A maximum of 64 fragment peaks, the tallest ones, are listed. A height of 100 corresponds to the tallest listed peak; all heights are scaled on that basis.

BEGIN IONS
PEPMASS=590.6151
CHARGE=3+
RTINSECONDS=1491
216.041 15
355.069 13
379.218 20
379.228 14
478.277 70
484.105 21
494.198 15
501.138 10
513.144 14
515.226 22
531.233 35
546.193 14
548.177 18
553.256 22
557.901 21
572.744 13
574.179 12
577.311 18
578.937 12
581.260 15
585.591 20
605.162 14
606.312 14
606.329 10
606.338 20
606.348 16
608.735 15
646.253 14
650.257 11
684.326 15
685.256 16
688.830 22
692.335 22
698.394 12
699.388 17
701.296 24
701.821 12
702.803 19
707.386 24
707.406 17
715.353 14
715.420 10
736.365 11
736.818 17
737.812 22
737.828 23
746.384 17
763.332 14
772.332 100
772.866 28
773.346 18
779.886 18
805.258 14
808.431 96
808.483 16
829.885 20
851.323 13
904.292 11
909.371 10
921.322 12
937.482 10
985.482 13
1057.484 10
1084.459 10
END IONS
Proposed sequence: LLAAGKY[Phospho]EEAISC[Carbamidomethyl]HK
Reliability: 90%
Mods: phosphorylation on Y7 and carbamidomethylation on C13 | Chemical formula: C74H121N20O26PS | Precursor error: +0.9 ppm | Intensity explained: 20% | Bond coverage: 6 of 14 | Protein: Nuclear receptor-binding factor 2 (NRBF2, Q96F24) | Protein positions: 21-35 | Species: Homo sapiens | Measured neutral mass: 1768.823 Da | Residues the ladder does not order: G5-K6, Y7-E9, A10-I11, S12-K15
Peaks accounted for: 772.332 y13 2+ | 531.233 y4 | 701.296 y11 2+ | 515.226 y13 3+ | 736.818 y12 2+ | 216.041 imm. Y(ph) | 608.735 y9 2+ | 763.332 y13-H2O 2+ | 715.353 y6

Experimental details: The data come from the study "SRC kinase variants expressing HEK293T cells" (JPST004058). The sample material stems from Homo sapiens. Digestion: trypsin.